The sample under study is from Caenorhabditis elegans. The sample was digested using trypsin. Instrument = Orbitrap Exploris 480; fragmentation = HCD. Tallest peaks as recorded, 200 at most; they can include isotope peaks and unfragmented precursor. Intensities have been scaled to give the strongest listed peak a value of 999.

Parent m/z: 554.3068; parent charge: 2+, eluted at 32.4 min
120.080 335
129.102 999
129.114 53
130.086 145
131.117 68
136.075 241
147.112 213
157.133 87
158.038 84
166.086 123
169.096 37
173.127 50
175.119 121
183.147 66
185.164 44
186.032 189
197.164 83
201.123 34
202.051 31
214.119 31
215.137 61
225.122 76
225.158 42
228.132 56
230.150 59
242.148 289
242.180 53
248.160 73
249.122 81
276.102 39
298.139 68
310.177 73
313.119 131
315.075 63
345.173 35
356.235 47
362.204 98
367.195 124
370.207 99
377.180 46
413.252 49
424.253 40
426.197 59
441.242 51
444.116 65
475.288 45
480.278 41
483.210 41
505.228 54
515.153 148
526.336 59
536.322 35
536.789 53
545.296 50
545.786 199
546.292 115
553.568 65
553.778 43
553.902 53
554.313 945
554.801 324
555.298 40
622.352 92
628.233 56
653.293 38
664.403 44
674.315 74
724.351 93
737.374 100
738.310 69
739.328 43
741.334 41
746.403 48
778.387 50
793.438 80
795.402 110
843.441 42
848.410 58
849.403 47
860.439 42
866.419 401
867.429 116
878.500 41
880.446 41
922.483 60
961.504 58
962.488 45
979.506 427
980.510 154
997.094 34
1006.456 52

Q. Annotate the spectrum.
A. 120.080 [imm F] | 129.102 [y1-H2O] | 130.086 [y1-NH3] | 147.112 [y1] | 225.158 [b2-NH3] | 230.150 [y2-H2O] | 248.160 [y2] | 345.173 [y3-NH3] | 362.204 [y3] | 475.288 [y4] | 505.228 [int LEDF] | 545.296 [p-H2O++] | 545.786 [p-NH3++] | 546.292 [p-NH3++ isotope] | 622.352 [y5] | 737.374 [y6] | 746.403 [b6] | 848.410 [y7-H2O] | 860.439 [b7] | 866.419 [y7] | 867.429 [y7 isotope] | 961.504 [b8] | 962.488 [y8-NH3] | 979.506 [y8] | 980.510 [y8 isotope]

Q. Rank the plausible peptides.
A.
- KLEDFLNTK: 0.99

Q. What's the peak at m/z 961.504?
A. Peak at m/z 961.504, assigned b8: the first 8 residues (KLEDFLNT), charge 1+.